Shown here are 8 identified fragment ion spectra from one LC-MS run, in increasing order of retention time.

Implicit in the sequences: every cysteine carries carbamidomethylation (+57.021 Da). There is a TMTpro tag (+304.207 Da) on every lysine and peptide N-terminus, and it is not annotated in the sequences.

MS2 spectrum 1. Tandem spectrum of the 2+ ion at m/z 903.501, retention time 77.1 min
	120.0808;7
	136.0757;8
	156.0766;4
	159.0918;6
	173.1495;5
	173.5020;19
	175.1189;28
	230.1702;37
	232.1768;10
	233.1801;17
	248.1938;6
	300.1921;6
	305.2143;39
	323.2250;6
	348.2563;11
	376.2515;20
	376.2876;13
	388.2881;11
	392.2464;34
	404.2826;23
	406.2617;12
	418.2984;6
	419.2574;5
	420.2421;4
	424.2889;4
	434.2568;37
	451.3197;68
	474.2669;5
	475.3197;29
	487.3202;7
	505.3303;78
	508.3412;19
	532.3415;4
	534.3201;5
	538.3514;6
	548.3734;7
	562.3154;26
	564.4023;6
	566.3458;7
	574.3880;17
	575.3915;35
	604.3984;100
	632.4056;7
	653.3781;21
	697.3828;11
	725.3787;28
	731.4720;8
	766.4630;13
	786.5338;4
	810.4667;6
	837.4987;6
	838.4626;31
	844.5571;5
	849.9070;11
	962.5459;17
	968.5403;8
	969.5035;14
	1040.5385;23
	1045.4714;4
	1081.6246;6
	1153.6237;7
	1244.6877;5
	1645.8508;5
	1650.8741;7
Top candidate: EQYLMAISDK (prob. 99%)
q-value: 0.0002
Identified fragments:
	120.0808;7 [unassigned]
	136.0757;8 [Y immonium]
	156.0766;4 [unassigned]
	159.0918;6 [unassigned]
	173.1495;5 [unassigned]
	173.5020;19 [unassigned]
	175.1189;28 [unassigned]
	230.1702;37 [unassigned]
	232.1768;10 [unassigned]
	233.1801;17 [unassigned]
	248.1938;6 [unassigned]
	300.1921;6 [unassigned]
	305.2143;39 [tag ion]
	323.2250;6 [unassigned]
	348.2563;11 [unassigned]
	376.2515;20 [unassigned]
	376.2876;13 [unassigned]
	388.2881;11 [unassigned]
	392.2464;34 [unassigned]
	404.2826;23 [unassigned]
	406.2617;12 [a1+]
	418.2984;6 [unassigned]
	419.2574;5 [y5++]
	420.2421;4 [unassigned]
	424.2889;4 [unassigned]
	434.2568;37 [b1+]
	451.3197;68 [y1+]
	474.2669;5 [unassigned]
	475.3197;29 [unassigned]
	487.3202;7 [unassigned]
	505.3303;78 [unassigned]
	508.3412;19 [unassigned]
	532.3415;4 [unassigned]
	534.3201;5 [a2+]
	538.3514;6 [unassigned]
	548.3734;7 [unassigned]
	562.3154;26 [b2+]
	564.4023;6 [unassigned]
	566.3458;7 [y2+]
	574.3880;17 [unassigned]
	575.3915;35 [unassigned]
	604.3984;100 [unassigned]
	632.4056;7 [unassigned]
	653.3781;21 [y3+]
	697.3828;11 [a3+]
	725.3787;28 [b3+]
	731.4720;8 [unassigned]
	766.4630;13 [y4+]
	786.5338;4 [unassigned]
	810.4667;6 [a4+]
	837.4987;6 [y5+]
	838.4626;31 [b4+]
	844.5571;5 [unassigned]
	849.9070;11 [unassigned]
	962.5459;17 [unassigned]
	968.5403;8 [y6+]
	969.5035;14 [b5+]
	1040.5385;23 [b6+]
	1045.4714;4 [unassigned]
	1081.6246;6 [y7+]
	1153.6237;7 [b7+]
	1244.6877;5 [y8+]
	1645.8508;5 [unassigned]
	1650.8741;7 [unassigned]

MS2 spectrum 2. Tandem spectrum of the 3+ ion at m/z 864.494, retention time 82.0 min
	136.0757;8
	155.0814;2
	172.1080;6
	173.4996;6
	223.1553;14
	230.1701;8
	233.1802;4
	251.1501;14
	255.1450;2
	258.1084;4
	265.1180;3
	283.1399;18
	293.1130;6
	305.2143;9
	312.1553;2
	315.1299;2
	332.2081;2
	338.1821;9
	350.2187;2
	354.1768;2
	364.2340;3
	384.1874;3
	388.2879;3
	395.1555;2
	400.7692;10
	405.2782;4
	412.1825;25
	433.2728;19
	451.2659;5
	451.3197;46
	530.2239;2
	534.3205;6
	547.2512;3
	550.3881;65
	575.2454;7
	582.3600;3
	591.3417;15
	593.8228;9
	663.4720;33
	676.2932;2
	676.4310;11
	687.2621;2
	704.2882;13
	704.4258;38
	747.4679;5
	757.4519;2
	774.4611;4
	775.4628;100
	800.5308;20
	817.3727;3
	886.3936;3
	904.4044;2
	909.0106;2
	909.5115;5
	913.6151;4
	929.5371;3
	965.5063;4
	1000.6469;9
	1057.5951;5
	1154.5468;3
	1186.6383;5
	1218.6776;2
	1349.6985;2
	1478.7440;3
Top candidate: QTGLAPGQEYEISLHIVK (prob. 99%)
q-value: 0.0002
Identified fragments:
	136.0757;8 [Y immonium]
	155.0814;2 [PG internal]
	172.1080;6 [unassigned]
	173.4996;6 [unassigned]
	223.1553;14 [LH-CO internal]
	230.1701;8 [unassigned]
	233.1802;4 [unassigned]
	251.1501;14 [LH internal]
	255.1450;2 [unassigned]
	258.1084;4 [QE internal]
	265.1180;3 [EY-CO internal]
	283.1399;18 [PGQ internal]
	293.1130;6 [EY internal]
	305.2143;9 [tag ion]
	312.1553;2 [unassigned]
	315.1299;2 [GQE internal]
	332.2081;2 [unassigned]
	338.1821;9 [SLH internal]
	350.2187;2 [HIV internal]
	354.1768;2 [APGQ internal]
	364.2340;3 [LHI internal]
	384.1874;3 [unassigned]
	388.2879;3 [unassigned]
	395.1555;2 [unassigned]
	400.7692;10 [y4++]
	405.2782;4 [a1+]
	412.1825;25 [PGQE internal]
	433.2728;19 [b1+]
	451.2659;5 [ISLH internal]
	451.3197;46 [y1+]
	530.2239;2 [unassigned]
	534.3205;6 [b2+]
	547.2512;3 [unassigned]
	550.3881;65 [y2+]
	575.2454;7 [PGQEY internal]
	582.3600;3 [unassigned]
	591.3417;15 [b3+]
	593.8228;9 [unassigned]
	663.4720;33 [y3+]
	676.2932;2 [unassigned]
	676.4310;11 [a4+]
	687.2621;2 [unassigned]
	704.2882;13 [PGQEYE internal]
	704.4258;38 [b4+]
	747.4679;5 [a5+]
	757.4519;2 [b5-H2O+]
	774.4611;4 [unassigned]
	775.4628;100 [b5+]
	800.5308;20 [y4+]
	817.3727;3 [unassigned]
	886.3936;3 [unassigned]
	904.4044;2 [unassigned]
	909.0106;2 [y13++]
	909.5115;5 [unassigned]
	913.6151;4 [y5+]
	929.5371;3 [b7+]
	965.5063;4 [unassigned]
	1000.6469;9 [y6+]
	1057.5951;5 [b8+]
	1154.5468;3 [unassigned]
	1186.6383;5 [b9+]
	1218.6776;2 [unassigned]
	1349.6985;2 [b10+]
	1478.7440;3 [b11+]

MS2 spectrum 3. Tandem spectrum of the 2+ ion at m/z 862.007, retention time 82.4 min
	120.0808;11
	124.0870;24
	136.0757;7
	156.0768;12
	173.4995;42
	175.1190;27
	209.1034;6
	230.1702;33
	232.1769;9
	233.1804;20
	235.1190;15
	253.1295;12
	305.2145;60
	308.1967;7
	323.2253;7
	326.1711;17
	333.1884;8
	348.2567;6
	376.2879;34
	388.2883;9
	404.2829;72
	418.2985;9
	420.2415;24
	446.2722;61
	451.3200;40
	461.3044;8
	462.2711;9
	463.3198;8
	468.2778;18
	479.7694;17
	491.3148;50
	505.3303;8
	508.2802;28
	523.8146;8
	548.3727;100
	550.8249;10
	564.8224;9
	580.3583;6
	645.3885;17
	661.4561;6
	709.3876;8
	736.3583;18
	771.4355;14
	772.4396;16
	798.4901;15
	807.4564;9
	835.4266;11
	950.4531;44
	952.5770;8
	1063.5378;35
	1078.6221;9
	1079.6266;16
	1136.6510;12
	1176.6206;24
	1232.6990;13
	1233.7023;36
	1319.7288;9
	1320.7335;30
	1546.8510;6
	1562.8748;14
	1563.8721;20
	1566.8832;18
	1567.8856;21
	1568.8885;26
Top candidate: VSPGPPIPLDIASR (prob. 99%)
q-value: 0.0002
Identified fragments:
	120.0808;11 [unassigned]
	124.0870;24 [unassigned]
	136.0757;7 [unassigned]
	156.0768;12 [unassigned]
	173.4995;42 [unassigned]
	175.1190;27 [y1+]
	209.1034;6 [unassigned]
	230.1702;33 [unassigned]
	232.1769;9 [unassigned]
	233.1804;20 [unassigned]
	235.1190;15 [unassigned]
	253.1295;12 [unassigned]
	305.2145;60 [tag ion]
	308.1967;7 [PPI internal]
	323.2253;7 [unassigned]
	326.1711;17 [PLD internal]
	333.1884;8 [y3+]
	348.2567;6 [unassigned]
	376.2879;34 [a1+]
	388.2883;9 [unassigned]
	404.2829;72 [b1+]
	418.2985;9 [unassigned]
	420.2415;24 [unassigned]
	446.2722;61 [y4+]
	451.3200;40 [unassigned]
	461.3044;8 [unassigned]
	462.2711;9 [PGPPI internal]
	463.3198;8 [a2+]
	468.2778;18 [unassigned]
	479.7694;17 [unassigned]
	491.3148;50 [b2+]
	505.3303;8 [unassigned]
	508.2802;28 [unassigned]
	523.8146;8 [unassigned]
	548.3727;100 [unassigned]
	550.8249;10 [unassigned]
	564.8224;9 [unassigned]
	580.3583;6 [unassigned]
	645.3885;17 [b4+]
	661.4561;6 [unassigned]
	709.3876;8 [unassigned]
	736.3583;18 [unassigned]
	771.4355;14 [y7+]
	772.4396;16 [unassigned]
	798.4901;15 [unassigned]
	807.4564;9 [unassigned]
	835.4266;11 [unassigned]
	950.4531;44 [unassigned]
	952.5770;8 [b7+]
	1063.5378;35 [unassigned]
	1078.6221;9 [y10+]
	1079.6266;16 [unassigned]
	1136.6510;12 [unassigned]
	1176.6206;24 [unassigned]
	1232.6990;13 [y12+]
	1233.7023;36 [unassigned]
	1319.7288;9 [y13+]
	1320.7335;30 [unassigned]
	1546.8510;6 [unassigned]
	1562.8748;14 [unassigned]
	1563.8721;20 [unassigned]
	1566.8832;18 [unassigned]
	1567.8856;21 [unassigned]
	1568.8885;26 [unassigned]

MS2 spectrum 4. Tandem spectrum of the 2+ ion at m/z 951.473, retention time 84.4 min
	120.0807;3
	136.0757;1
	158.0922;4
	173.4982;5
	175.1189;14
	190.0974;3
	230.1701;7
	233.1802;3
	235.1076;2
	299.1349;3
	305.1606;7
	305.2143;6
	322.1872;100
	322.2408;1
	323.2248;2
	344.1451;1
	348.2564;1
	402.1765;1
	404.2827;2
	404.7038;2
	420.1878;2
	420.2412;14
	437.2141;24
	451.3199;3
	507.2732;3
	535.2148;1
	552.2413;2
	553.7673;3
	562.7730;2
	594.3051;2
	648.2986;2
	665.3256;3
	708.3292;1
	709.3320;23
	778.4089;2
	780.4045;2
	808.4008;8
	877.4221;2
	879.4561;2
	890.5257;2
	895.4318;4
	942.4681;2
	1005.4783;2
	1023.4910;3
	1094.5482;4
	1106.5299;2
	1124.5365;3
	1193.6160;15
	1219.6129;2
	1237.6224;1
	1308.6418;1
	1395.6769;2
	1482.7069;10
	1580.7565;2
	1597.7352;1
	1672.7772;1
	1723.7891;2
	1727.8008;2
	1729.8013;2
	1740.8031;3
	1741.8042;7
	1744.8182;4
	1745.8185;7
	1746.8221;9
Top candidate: DSSDVSQTLLDDFR (prob. 99%)
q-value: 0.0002
Identified fragments:
	120.0807;3 [F immonium]
	136.0757;1 [unassigned]
	158.0922;4 [y1-NH3+]
	173.4982;5 [unassigned]
	175.1189;14 [y1+]
	190.0974;3 [unassigned]
	230.1701;7 [unassigned]
	233.1802;3 [unassigned]
	235.1076;2 [unassigned]
	299.1349;3 [unassigned]
	305.1606;7 [y2-NH3+]
	305.2143;6 [tag ion]
	322.1872;100 [y2+]
	322.2408;1 [unassigned]
	323.2248;2 [unassigned]
	344.1451;1 [LDD internal]
	348.2564;1 [unassigned]
	402.1765;1 [unassigned]
	404.2827;2 [unassigned]
	404.7038;2 [unassigned]
	420.1878;2 [y3-NH3+]
	420.2412;14 [b1+]
	437.2141;24 [y3+]
	451.3199;3 [unassigned]
	507.2732;3 [b2+]
	535.2148;1 [y4-NH3+]
	552.2413;2 [y4+]
	553.7673;3 [unassigned]
	562.7730;2 [unassigned]
	594.3051;2 [b3+]
	648.2986;2 [y5-NH3+]
	665.3256;3 [y5+]
	708.3292;1 [unassigned]
	709.3320;23 [b4+]
	778.4089;2 [y6+]
	780.4045;2 [a5+]
	808.4008;8 [b5+]
	877.4221;2 [b6-H2O+]
	879.4561;2 [y7+]
	890.5257;2 [unassigned]
	895.4318;4 [b6+]
	942.4681;2 [precursor-H2O++]
	1005.4783;2 [b7-H2O+]
	1023.4910;3 [b7+]
	1094.5482;4 [y9+]
	1106.5299;2 [b8-H2O+]
	1124.5365;3 [b8+]
	1193.6160;15 [y10+]
	1219.6129;2 [b9-H2O+]
	1237.6224;1 [b9+]
	1308.6418;1 [y11+]
	1395.6769;2 [y12+]
	1482.7069;10 [y13+]
	1580.7565;2 [b12+]
	1597.7352;1 [unassigned]
	1672.7772;1 [unassigned]
	1723.7891;2 [unassigned]
	1727.8008;2 [unassigned]
	1729.8013;2 [unassigned]
	1740.8031;3 [unassigned]
	1741.8042;7 [unassigned]
	1744.8182;4 [unassigned]
	1745.8185;7 [unassigned]
	1746.8221;9 [unassigned]

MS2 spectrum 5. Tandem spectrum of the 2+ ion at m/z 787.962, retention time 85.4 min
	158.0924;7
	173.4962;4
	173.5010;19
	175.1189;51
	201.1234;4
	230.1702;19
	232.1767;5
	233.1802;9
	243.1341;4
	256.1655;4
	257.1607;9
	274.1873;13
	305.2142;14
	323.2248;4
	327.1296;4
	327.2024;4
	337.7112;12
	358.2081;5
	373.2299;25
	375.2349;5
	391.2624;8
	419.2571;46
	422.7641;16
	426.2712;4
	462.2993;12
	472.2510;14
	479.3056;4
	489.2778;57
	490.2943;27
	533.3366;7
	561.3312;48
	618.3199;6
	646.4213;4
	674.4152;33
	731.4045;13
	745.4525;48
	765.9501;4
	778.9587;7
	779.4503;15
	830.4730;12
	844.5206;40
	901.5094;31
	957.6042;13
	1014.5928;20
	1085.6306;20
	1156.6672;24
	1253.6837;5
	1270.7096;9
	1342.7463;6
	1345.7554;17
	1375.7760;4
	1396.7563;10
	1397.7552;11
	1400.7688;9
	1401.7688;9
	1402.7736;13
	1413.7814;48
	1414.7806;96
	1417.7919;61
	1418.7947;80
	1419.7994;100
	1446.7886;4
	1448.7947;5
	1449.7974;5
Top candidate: NAAIAVLENTVR (prob. 99%)
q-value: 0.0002
Identified fragments:
	158.0924;7 [y1-NH3+]
	173.4962;4 [unassigned]
	173.5010;19 [unassigned]
	175.1189;51 [y1+]
	201.1234;4 [TV internal]
	230.1702;19 [unassigned]
	232.1767;5 [unassigned]
	233.1802;9 [unassigned]
	243.1341;4 [LE internal]
	256.1655;4 [AAI internal]
	257.1607;9 [y2-NH3+]
	274.1873;13 [y2+]
	305.2142;14 [tag ion]
	323.2248;4 [unassigned]
	327.1296;4 [unassigned]
	327.2024;4 [AAIA internal]
	337.7112;12 [unassigned]
	358.2081;5 [y3-NH3+]
	373.2299;25 [unassigned]
	375.2349;5 [y3+]
	391.2624;8 [a1+]
	419.2571;46 [b1+]
	422.7641;16 [unassigned]
	426.2712;4 [unassigned]
	462.2993;12 [a2+]
	472.2510;14 [y4-NH3+]
	479.3056;4 [unassigned]
	489.2778;57 [y4+]
	490.2943;27 [b2+]
	533.3366;7 [a3+]
	561.3312;48 [b3+]
	618.3199;6 [y5+]
	646.4213;4 [a4+]
	674.4152;33 [b4+]
	731.4045;13 [y6+]
	745.4525;48 [b5+]
	765.9501;4 [unassigned]
	778.9587;7 [precursor-H2O++]
	779.4503;15 [precursor-NH3++]
	830.4730;12 [y7+]
	844.5206;40 [b6+]
	901.5094;31 [y8+]
	957.6042;13 [b7+]
	1014.5928;20 [y9+]
	1085.6306;20 [y10+]
	1156.6672;24 [y11+]
	1253.6837;5 [unassigned]
	1270.7096;9 [unassigned]
	1342.7463;6 [unassigned]
	1345.7554;17 [unassigned]
	1375.7760;4 [unassigned]
	1396.7563;10 [unassigned]
	1397.7552;11 [unassigned]
	1400.7688;9 [unassigned]
	1401.7688;9 [unassigned]
	1402.7736;13 [unassigned]
	1413.7814;48 [unassigned]
	1414.7806;96 [unassigned]
	1417.7919;61 [unassigned]
	1418.7947;80 [unassigned]
	1419.7994;100 [unassigned]
	1446.7886;4 [unassigned]
	1448.7947;5 [unassigned]
	1449.7974;5 [unassigned]

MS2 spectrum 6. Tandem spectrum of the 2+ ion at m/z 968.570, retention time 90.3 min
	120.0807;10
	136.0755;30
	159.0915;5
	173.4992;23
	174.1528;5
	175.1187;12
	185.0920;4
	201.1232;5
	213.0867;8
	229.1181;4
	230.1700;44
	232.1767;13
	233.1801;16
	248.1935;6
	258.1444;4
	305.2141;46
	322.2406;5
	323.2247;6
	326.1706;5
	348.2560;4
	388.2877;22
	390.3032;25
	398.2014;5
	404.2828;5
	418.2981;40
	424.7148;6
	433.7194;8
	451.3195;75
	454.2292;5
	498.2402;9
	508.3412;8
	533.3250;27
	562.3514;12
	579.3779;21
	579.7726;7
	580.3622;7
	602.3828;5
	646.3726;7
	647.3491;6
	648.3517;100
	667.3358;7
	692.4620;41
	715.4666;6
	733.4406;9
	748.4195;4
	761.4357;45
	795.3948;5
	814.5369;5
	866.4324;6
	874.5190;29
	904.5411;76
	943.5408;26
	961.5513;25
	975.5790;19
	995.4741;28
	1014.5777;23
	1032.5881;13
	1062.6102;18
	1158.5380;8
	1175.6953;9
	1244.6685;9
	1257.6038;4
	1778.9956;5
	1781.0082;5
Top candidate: IDDILSAPDLQK (prob. 90%)
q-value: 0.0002
Identified fragments:
	120.0807;10 [unassigned]
	136.0755;30 [unassigned]
	159.0915;5 [unassigned]
	173.4992;23 [unassigned]
	174.1528;5 [unassigned]
	175.1187;12 [unassigned]
	185.0920;4 [PD-CO internal]
	201.1232;5 [LS internal]
	213.0867;8 [PD internal]
	229.1181;4 [DI internal]
	230.1700;44 [unassigned]
	232.1767;13 [unassigned]
	233.1801;16 [unassigned]
	248.1935;6 [unassigned]
	258.1444;4 [unassigned]
	305.2141;46 [tag ion]
	322.2406;5 [unassigned]
	323.2247;6 [unassigned]
	326.1706;5 [PDL internal]
	348.2560;4 [unassigned]
	388.2877;22 [unassigned]
	390.3032;25 [a1+]
	398.2014;5 [unassigned]
	404.2828;5 [unassigned]
	418.2981;40 [b1+]
	424.7148;6 [unassigned]
	433.7194;8 [unassigned]
	451.3195;75 [y1+]
	454.2292;5 [PDLQ internal]
	498.2402;9 [unassigned]
	508.3412;8 [unassigned]
	533.3250;27 [b2+]
	562.3514;12 [y2-NH3+]
	579.3779;21 [y2+]
	579.7726;7 [unassigned]
	580.3622;7 [unassigned]
	602.3828;5 [unassigned]
	646.3726;7 [unassigned]
	647.3491;6 [unassigned]
	648.3517;100 [b3+]
	667.3358;7 [unassigned]
	692.4620;41 [y3+]
	715.4666;6 [unassigned]
	733.4406;9 [a4+]
	748.4195;4 [unassigned]
	761.4357;45 [b4+]
	795.3948;5 [unassigned]
	814.5369;5 [unassigned]
	866.4324;6 [unassigned]
	874.5190;29 [b5+]
	904.5411;76 [y5+]
	943.5408;26 [b6-H2O+]
	961.5513;25 [b6+]
	975.5790;19 [y6+]
	995.4741;28 [unassigned]
	1014.5777;23 [b7-H2O+]
	1032.5881;13 [b7+]
	1062.6102;18 [y7+]
	1158.5380;8 [unassigned]
	1175.6953;9 [y8+]
	1244.6685;9 [b9+]
	1257.6038;4 [unassigned]
	1778.9956;5 [unassigned]
	1781.0082;5 [unassigned]

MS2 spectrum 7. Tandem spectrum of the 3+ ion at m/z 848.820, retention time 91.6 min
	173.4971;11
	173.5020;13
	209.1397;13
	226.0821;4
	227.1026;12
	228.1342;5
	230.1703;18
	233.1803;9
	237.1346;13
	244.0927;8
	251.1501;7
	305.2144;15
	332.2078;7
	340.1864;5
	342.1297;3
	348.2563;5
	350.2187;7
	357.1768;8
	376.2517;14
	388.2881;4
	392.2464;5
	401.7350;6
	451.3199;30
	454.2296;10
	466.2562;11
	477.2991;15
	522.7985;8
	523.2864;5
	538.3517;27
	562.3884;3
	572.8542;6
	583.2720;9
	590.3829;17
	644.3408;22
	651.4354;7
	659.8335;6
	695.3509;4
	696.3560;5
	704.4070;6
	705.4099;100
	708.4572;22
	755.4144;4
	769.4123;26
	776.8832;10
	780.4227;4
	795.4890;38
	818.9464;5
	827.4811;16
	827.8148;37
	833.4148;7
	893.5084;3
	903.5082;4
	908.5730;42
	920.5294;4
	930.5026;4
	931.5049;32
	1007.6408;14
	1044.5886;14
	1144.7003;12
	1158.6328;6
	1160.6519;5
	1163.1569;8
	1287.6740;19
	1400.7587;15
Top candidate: ATIDPELNEIHVLSGLSK (prob. 99%)
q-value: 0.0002
Identified fragments:
	173.4971;11 [unassigned]
	173.5020;13 [unassigned]
	209.1397;13 [HV-CO internal]
	226.0821;4 [NE-H2O internal]
	227.1026;12 [PE internal]
	228.1342;5 [LN internal]
	230.1703;18 [unassigned]
	233.1803;9 [unassigned]
	237.1346;13 [HV internal]
	244.0927;8 [NE internal]
	251.1501;7 [IH internal]
	305.2144;15 [tag ion]
	332.2078;7 [unassigned]
	340.1864;5 [PEL internal]
	342.1297;3 [DPE internal]
	348.2563;5 [a1+]
	350.2187;7 [IHV internal]
	357.1768;8 [ELN internal]
	376.2517;14 [b1+]
	388.2881;4 [unassigned]
	392.2464;5 [unassigned]
	401.7350;6 [unassigned]
	451.3199;30 [y1+]
	454.2296;10 [PELN internal]
	466.2562;11 [unassigned]
	477.2991;15 [b2+]
	522.7985;8 [unassigned]
	523.2864;5 [unassigned]
	538.3517;27 [y2+]
	562.3884;3 [a3+]
	572.8542;6 [y8++]
	583.2720;9 [PELNE internal]
	590.3829;17 [b3+]
	644.3408;22 [unassigned]
	651.4354;7 [y3+]
	659.8335;6 [unassigned]
	695.3509;4 [unassigned]
	696.3560;5 [PELNEI internal]
	704.4070;6 [unassigned]
	705.4099;100 [b4+]
	708.4572;22 [y4+]
	755.4144;4 [unassigned]
	769.4123;26 [b11++]
	776.8832;10 [unassigned]
	780.4227;4 [unassigned]
	795.4890;38 [y5+]
	818.9464;5 [b12++]
	827.4811;16 [unassigned]
	827.8148;37 [unassigned]
	833.4148;7 [unassigned]
	893.5084;3 [unassigned]
	903.5082;4 [a6+]
	908.5730;42 [y6+]
	920.5294;4 [y14++]
	930.5026;4 [unassigned]
	931.5049;32 [b6+]
	1007.6408;14 [y7+]
	1044.5886;14 [b7+]
	1144.7003;12 [y8+]
	1158.6328;6 [b8+]
	1160.6519;5 [unassigned]
	1163.1569;8 [unassigned]
	1287.6740;19 [b9+]
	1400.7587;15 [b10+]

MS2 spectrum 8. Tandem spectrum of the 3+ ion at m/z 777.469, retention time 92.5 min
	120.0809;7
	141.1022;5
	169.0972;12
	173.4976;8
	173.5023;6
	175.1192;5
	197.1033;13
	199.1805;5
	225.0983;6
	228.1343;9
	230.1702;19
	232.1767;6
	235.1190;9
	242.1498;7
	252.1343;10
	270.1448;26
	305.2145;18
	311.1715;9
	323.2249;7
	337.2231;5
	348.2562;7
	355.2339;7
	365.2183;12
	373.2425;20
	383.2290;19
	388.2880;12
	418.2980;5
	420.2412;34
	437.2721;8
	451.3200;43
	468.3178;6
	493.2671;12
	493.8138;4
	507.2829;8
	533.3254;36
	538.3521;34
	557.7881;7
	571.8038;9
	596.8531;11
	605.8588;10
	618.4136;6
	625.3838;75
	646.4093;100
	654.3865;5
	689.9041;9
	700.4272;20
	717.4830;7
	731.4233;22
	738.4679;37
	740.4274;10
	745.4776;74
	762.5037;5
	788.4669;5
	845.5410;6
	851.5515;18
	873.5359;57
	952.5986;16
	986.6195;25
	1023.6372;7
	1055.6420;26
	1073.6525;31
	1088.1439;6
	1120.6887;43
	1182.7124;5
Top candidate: DLLVQLSHPATLISSK (prob. 99%)
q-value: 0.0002
Identified fragments:
	120.0809;7 [unassigned]
	141.1022;5 [PA-CO internal]
	169.0972;12 [PA internal]
	173.4976;8 [unassigned]
	173.5023;6 [unassigned]
	175.1192;5 [unassigned]
	197.1033;13 [SH-CO internal]
	199.1805;5 [unassigned]
	225.0983;6 [SH internal]
	228.1343;9 [VQ internal]
	230.1702;19 [unassigned]
	232.1767;6 [unassigned]
	235.1190;9 [HP internal]
	242.1498;7 [QL internal]
	252.1343;10 [PAT-H2O internal]
	270.1448;26 [PAT internal]
	305.2145;18 [tag ion]
	311.1715;9 [unassigned]
	323.2249;7 [unassigned]
	337.2231;5 [unassigned]
	348.2562;7 [unassigned]
	355.2339;7 [unassigned]
	365.2183;12 [unassigned]
	373.2425;20 [unassigned]
	383.2290;19 [PATL internal]
	388.2880;12 [unassigned]
	418.2980;5 [unassigned]
	420.2412;34 [b1+]
	437.2721;8 [unassigned]
	451.3200;43 [y1+]
	468.3178;6 [unassigned]
	493.2671;12 [unassigned]
	493.8138;4 [unassigned]
	507.2829;8 [unassigned]
	533.3254;36 [b2+]
	538.3521;34 [y2+]
	557.7881;7 [unassigned]
	571.8038;9 [unassigned]
	596.8531;11 [b8-H2O++]
	605.8588;10 [b8++]
	618.4136;6 [a3+]
	625.3838;75 [y3+]
	646.4093;100 [b3+]
	654.3865;5 [b9++]
	689.9041;9 [b10++]
	700.4272;20 [unassigned]
	717.4830;7 [a4+]
	731.4233;22 [b11-H2O++]
	738.4679;37 [y4+]
	740.4274;10 [b11++]
	745.4776;74 [b4+]
	762.5037;5 [unassigned]
	788.4669;5 [unassigned]
	845.5410;6 [a5+]
	851.5515;18 [y5+]
	873.5359;57 [b5+]
	952.5986;16 [y6+]
	986.6195;25 [b6+]
	1023.6372;7 [y7+]
	1055.6420;26 [b7-H2O+]
	1073.6525;31 [b7+]
	1088.1439;6 [unassigned]
	1120.6887;43 [y8+]
	1182.7124;5 [unassigned]

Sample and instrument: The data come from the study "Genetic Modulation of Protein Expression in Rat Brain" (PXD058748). Derived from Rattus norvegicus. Conditions of this sample: material: whole brain. Proteins were subjected to digestion with trypsin. Instrument = Orbitrap Fusion; fragmentation = HCD.